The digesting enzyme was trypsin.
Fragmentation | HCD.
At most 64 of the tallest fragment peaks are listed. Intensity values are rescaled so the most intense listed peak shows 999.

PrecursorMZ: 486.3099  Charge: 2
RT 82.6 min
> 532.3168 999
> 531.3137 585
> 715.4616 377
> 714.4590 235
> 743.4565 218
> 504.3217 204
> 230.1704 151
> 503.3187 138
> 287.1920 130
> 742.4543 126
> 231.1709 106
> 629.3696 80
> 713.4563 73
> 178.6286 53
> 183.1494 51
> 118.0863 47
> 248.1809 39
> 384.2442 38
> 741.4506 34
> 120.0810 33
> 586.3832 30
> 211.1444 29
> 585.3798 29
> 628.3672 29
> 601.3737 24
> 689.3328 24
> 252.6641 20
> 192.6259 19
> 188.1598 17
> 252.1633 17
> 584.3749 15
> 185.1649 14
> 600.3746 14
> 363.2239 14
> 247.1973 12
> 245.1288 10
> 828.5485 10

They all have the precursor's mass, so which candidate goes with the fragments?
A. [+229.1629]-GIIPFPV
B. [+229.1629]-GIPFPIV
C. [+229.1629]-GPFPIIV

Pick C, [+229.1629]-GPFPIIV. The matched b and y ions number 2 for A, 4 for B and 7 for C.

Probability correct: 0.99
Interpreted peaks:
  118.0863 y1
  231.1709 y2
  287.1920 b1
  384.2442 b2
  531.3137 b3
  628.3672 b4
  741.4506 b5
  503.3187 a3
  600.3746 a4
  713.4563 a5
  120.0810 imm(F)
  230.1704 tag ion